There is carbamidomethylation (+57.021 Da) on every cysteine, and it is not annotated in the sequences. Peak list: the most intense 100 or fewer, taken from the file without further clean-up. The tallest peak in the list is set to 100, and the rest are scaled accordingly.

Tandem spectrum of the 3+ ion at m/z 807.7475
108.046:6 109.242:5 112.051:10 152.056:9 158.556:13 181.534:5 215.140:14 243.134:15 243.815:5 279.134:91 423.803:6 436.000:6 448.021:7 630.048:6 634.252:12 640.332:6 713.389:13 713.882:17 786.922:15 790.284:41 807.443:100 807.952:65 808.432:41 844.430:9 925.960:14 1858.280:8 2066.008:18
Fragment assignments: {"713.389": "y14++", "786.922": "y15++", "844.430": "y16++", "925.960": "y17++", "2066.008": "y19", "243.134": "b2", "215.140": "a2"}
Candidates:
1. ELLSQYDFPGDDTPIVRGSALK - probable, 90%
PTMs: none | Chemical formula: C108H169N27O36 | Calculated monoisotopic mass: 2420.2224 Da | Intensity explained: 17% | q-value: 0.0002 | Observed mass: 2420.221 Da

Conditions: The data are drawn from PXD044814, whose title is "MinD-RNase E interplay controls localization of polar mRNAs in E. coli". Source organism: Escherichia coli. Sample conditions: strain: chi1488 (minicell-producing); material: minicells (cell poles); extract: anti-GFP pull-down of MS2-GFP-bound RNA, on-bead tryptic digest. The proteins had been digested by trypsin. Instrument: Q Exactive Plus. Note that fragments of known charge are reported as if singly charged.